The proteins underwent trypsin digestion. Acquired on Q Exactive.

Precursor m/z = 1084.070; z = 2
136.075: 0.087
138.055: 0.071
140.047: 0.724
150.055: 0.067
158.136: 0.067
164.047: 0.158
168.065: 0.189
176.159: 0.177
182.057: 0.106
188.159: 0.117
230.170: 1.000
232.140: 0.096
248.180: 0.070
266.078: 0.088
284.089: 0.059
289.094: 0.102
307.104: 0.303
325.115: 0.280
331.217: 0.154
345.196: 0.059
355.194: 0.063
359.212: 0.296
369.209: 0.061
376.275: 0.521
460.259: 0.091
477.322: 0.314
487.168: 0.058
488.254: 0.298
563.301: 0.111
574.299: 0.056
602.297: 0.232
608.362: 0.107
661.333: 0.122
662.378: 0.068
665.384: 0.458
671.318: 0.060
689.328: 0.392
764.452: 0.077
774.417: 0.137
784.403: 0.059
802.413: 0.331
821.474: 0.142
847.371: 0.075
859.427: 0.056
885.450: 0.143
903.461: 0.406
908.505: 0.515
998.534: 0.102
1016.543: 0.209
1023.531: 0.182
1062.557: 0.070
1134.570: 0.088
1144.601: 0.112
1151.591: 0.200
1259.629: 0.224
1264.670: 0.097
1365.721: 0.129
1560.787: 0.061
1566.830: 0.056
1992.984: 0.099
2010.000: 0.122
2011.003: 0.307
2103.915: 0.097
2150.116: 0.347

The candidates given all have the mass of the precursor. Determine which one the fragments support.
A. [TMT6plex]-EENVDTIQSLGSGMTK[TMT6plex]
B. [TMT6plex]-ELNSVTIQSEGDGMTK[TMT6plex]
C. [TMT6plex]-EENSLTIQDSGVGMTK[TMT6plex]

It's C: [TMT6plex]-EENSLTIQDSGVGMTK[TMT6plex]. Series b and y, matched ions: 7 for A, 5 for B and 20 for C.

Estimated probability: 0.99
Matched peaks: 230.170: whole tag; 376.275: y1; 908.505: y7; 665.384: y4; 903.461: b6; 689.328: b4; 802.413: b5; 477.322: y2; 488.254: b2; 359.212: b1; 602.297: b3; 1259.629: b9; 1016.543: b7; 1151.591: y9; 1023.531: y8; 331.217: a1; 885.450: b6-H2O; 821.474: y6; 774.417: y13-H2O 2+; 1365.721: y11; 661.333: a4; 1144.601: b8; 608.362: y3; 998.534: b7-H2O; 1264.670: y10; 460.259: a2; 1134.570: y9-NH3; 764.452: y5; 671.318: b4-H2O; 784.403: b5-H2O; 574.299: a3